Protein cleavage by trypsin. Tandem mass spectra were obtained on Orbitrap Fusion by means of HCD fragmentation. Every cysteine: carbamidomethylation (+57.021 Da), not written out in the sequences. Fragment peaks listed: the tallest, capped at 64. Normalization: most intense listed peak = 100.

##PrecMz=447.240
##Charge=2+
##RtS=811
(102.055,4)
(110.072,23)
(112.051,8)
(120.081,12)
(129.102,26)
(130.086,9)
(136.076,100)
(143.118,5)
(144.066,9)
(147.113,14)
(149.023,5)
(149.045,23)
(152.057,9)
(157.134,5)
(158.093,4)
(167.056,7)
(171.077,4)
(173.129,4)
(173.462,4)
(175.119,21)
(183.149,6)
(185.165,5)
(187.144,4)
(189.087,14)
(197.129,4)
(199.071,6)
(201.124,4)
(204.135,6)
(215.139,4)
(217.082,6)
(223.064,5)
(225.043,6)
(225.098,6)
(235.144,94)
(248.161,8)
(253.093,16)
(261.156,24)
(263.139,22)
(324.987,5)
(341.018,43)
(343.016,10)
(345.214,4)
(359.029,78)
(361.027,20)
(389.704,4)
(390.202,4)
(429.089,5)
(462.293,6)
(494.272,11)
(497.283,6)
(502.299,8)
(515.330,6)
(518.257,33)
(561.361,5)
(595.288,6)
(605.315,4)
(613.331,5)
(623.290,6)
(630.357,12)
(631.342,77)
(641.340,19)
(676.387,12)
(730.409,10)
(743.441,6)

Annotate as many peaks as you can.
y1 147.113 | y2 204.135 | y3 261.156 | y4 390.202 | y6 518.257 | y7 631.342 | y8 730.409 | b2 263.139 | y1-H2O 129.102 | y1-NH3 130.086 | y7-H2O 613.331 | a2 235.144 | imm E 102.055 | imm Y 136.076

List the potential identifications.
YVLAGEGGK
Certainty: very high, 99%

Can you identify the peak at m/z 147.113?
That peak, m/z 147.113, is y1: the last residue (K), charge 1+.

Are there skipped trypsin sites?
No missed sites.